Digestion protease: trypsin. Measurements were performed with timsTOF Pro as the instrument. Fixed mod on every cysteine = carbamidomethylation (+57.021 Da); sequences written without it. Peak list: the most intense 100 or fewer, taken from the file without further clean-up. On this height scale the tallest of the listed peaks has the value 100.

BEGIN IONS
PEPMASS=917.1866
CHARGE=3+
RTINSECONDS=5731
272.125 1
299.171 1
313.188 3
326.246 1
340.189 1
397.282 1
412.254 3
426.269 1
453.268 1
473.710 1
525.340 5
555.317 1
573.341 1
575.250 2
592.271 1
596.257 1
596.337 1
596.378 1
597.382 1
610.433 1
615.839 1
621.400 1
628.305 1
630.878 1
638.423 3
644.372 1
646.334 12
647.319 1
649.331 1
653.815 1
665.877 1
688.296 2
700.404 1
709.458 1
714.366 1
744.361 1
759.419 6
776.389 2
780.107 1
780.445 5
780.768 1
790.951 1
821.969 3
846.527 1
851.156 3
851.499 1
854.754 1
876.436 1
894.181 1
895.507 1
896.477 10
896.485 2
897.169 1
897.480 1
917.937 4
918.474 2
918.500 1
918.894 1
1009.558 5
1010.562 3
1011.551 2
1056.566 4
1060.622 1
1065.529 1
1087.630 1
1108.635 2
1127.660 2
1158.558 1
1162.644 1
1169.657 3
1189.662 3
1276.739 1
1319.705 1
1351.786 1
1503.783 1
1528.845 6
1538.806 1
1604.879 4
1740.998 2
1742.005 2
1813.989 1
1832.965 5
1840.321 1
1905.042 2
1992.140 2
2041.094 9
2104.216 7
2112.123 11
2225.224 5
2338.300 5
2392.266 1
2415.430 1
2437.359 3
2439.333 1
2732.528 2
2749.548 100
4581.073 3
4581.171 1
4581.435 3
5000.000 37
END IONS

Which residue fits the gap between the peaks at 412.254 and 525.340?
Gap of 113.086 observed, consistent with residue mass 113.084 for leucine or isoleucine (L/I).

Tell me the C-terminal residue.
Arginine, symbol R.

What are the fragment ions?
y5 (646.334) | y6 +L (759.419) | y7 +H (896.477) | y8 +L (1009.558) | y9 +V (1108.635) | y17 (2041.094) | y18 +A (2112.123) | y18²⁺ (1056.566) | y19 +I (2225.224) | y20 +L (2338.300) | y20²⁺ (1169.657) | y21 +V (2437.359) | b3 +AQL (313.188) | b4 +V (412.254) | b5 +L (525.340) | b6 +I (638.423) | b7 +A (709.458) | b8 +H (846.527) | b10 +DV (1060.622) | b11 +E (1189.662) | b13²⁺ +PI (700.404) | b14 +E (1528.845) | b16 +LV (1740.998) | b19 +LHL (2104.216) | b22 +PTL (2415.430) | b6-NH3 (621.400) | a6 (610.433) | p (2749.548) | internal-LVL (326.246) | internal-EPI (340.189) | internal-VLIA (397.282) | internal-PIEL (453.268) | y7 M+1 (897.480) | y8 M+1 (1010.562) | b16 M+1 (1742.005)

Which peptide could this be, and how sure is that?
AQLVLIAHDVEPIELVLHLPTLCR, probability 0.99

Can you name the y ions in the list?
y5, y6, y7, y8, y9, y17, y18, y19, y20 and y21.

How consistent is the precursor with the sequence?
Theoretical m/z 917.1860; mass error +0.7 ppm.

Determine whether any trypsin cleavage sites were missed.
There are none.